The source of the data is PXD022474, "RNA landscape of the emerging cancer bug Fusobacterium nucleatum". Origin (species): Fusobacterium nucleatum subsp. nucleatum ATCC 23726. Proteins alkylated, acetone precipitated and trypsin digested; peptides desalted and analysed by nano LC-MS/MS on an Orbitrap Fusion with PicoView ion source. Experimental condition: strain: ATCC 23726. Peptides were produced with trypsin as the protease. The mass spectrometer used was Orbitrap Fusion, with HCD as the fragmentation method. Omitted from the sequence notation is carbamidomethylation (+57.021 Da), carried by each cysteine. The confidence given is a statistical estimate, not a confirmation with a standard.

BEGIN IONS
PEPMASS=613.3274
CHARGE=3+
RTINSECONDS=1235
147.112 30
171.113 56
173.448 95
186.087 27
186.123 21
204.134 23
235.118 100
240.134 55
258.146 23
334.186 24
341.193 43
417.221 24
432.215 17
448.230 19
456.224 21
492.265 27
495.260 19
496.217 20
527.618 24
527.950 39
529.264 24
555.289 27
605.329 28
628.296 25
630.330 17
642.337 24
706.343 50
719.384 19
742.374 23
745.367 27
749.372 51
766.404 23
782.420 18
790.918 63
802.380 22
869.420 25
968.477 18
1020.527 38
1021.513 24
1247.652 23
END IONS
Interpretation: [Acetyl]-SKPHVNIGTIGHVDHGK [high]
Mods: acetylation on the N-terminus
Calculated monoisotopic mass: 1836.9595 Da
Share of listed intensity explained: 46%
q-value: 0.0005
Identified fragments: y1 147.112; y2 204.134; y3 341.193; y4 456.224; y5 555.289; y7 749.372; y10 1020.527; y12 1247.652; y15 2+ 790.918; y15 3+ 527.618; b2 258.146; b4 492.265; b12 2+ 642.337; y2-H2O 186.123; y15-NH3 2+ 782.420; b2-H2O 240.134; int PHV 334.186; int PHVN 448.230; y15 3+ isotope 527.950